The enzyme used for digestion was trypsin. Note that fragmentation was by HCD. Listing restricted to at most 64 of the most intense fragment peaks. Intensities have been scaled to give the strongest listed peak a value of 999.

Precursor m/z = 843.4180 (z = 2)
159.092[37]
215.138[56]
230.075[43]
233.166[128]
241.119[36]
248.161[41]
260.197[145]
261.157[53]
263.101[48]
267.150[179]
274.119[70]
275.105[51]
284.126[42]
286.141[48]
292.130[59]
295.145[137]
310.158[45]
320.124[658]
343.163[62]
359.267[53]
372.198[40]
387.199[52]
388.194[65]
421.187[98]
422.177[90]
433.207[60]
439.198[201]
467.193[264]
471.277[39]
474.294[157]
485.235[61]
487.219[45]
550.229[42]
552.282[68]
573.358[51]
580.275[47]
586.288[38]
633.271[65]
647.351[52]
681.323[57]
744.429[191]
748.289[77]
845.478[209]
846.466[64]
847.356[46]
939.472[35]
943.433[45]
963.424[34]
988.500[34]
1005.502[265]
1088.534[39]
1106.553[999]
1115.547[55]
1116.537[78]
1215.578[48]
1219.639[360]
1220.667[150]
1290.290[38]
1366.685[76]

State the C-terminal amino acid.
K = lysine.

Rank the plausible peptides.
GDFFITC[Carbamidomethyl]TGNVDVIK [99%]

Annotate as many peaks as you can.
1106.55,y10
320.12,b3
1219.64,y11
1005.50,y9
467.19,b4
845.48,y8
439.20,a4
744.43,y7
267.15,int(FF-CO)
474.29,y4
260.20,y2
295.15,int(FF)
233.17,int(FI-CO)
1366.69,y12
552.28,a5
292.13,a3
681.32,b6
215.14,int(IT)
359.27,y3
261.16,int(FI)
573.36,y5
263.10,int(DF)
580.28,b5
1088.53,y10-H2O